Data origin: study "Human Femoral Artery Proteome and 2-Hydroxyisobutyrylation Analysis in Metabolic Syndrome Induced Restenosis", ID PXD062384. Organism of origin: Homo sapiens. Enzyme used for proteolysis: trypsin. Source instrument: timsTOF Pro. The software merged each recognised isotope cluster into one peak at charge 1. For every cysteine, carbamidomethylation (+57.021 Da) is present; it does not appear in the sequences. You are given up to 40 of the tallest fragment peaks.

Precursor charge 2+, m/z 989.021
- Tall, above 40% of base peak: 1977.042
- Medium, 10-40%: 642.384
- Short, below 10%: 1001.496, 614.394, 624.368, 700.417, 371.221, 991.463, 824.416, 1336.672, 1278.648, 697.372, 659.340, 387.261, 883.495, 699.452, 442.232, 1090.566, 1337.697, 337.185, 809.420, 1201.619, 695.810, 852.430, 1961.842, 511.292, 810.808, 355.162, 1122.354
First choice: KEITGIGPSTTTETETIAK (weak)
Precursor neutral mass: 1976.027 Da
Fragment assignments: b5-H2O at 511.292, b6-H2O at 624.368, b6 at 642.384, y13-H2O^2+ at 659.340, b9 at 883.495, y12 at 1278.648, precursor at 1977.042